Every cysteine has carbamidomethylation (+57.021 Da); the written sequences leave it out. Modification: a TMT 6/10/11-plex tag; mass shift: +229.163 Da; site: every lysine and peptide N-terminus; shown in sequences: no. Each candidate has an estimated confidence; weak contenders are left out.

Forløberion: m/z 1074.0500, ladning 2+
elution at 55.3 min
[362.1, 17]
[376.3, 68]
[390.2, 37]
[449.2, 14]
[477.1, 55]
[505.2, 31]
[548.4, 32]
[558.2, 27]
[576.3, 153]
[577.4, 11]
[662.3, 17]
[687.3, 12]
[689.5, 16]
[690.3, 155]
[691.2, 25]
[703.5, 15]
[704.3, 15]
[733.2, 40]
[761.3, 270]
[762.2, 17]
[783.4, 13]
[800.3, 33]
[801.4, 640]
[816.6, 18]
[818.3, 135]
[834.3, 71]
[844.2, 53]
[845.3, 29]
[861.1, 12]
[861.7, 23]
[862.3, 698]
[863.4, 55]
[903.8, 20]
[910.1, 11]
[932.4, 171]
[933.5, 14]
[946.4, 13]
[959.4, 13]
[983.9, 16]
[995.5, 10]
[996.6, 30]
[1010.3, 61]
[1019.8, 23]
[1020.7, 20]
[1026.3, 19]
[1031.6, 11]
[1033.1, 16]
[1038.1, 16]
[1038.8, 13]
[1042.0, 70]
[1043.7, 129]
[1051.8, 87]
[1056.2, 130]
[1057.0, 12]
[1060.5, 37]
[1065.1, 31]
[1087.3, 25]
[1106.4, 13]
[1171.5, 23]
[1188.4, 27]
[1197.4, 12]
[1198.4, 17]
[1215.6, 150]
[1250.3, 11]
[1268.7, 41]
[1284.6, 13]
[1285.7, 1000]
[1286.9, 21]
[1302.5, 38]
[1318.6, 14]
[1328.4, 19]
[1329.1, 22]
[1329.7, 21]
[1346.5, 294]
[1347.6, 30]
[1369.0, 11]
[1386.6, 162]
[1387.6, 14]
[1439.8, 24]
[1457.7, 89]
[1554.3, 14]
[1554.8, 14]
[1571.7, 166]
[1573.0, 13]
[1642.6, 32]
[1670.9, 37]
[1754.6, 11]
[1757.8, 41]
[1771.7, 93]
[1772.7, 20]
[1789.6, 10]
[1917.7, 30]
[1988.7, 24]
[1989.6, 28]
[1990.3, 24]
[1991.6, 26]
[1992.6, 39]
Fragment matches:
* 376.3 = y(1)
* 505.2 = y(2)
* 704.3 = y(4)
* 801.4 = y(5)
* 932.4 = y(6)
* 1060.5 = y(7)
* 1188.4 = y(8)
* 1285.7 = y(9)
* 1386.6 = y(10)
* 1457.7 = y(11)
* 1670.9 = y(13)
* 1757.8 = y(14)
* 390.2 = b(1)
* 477.1 = b(2)
* 690.3 = b(4)
* 761.3 = b(5)
* 862.3 = b(6)
* 1215.6 = b(9)
* 1346.5 = b(10)
* 1642.6 = b(13)
* 1771.7 = b(14)
* 1171.5 = y(8)-NH3
* 1268.7 = y(9)-NH3
* 1439.8 = y(11)-H2O
* 844.2 = b(6)-H2O
* 548.4 = a(3)
* 733.2 = a(5)
* 834.3 = a(6)
* 576.3 = y(3) or b(3)
* 1571.7 = b(12) or y(12)
* 1065.1 = p-H2O++
* 691.2 = b(4) 13C
* 762.2 = b(5) 13C
* 863.4 = b(6) 13C
* 933.5 = y(6) 13C
* 1347.6 = b(10) 13C
* 1387.6 = y(10) 13C
* 1772.7 = b(14) 13C
Best match: CSVNATPQQMPQAEK (prob. 99%)
Modifications: only the fixed ones; Molecular formula: C84[13C]8H153N23[15N]2O29S2; Share of listed intensity explained: 76%; Bonds covered: 12 of 14; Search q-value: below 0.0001; Protein: Presequence protease, mitochondrial (Pitrm1, Q8K411); Organism: Mus musculus

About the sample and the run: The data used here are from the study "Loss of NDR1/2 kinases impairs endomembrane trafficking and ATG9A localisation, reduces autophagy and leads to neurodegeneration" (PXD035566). The sample derives from Mus musculus. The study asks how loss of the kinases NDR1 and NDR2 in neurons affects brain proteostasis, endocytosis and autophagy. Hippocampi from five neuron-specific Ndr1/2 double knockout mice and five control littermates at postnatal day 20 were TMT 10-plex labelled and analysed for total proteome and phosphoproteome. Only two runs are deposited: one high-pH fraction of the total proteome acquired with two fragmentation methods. The sample: strain: C57BL/6J background; material: hippocampus; time: postnatal day 20; extract: total proteome (phospho-enrichment flow-through), high-pH reversed-phase fraction; tmt mix: 5 control and 5 Ndr1/2 double knockout hippocampi; fraction: high-pH fraction 4. Peptides were generated by digestion with trypsin. Setup: Orbitrap Eclipse, CID. Fragments were measured at unit resolution, so match them within 0.5 m/z.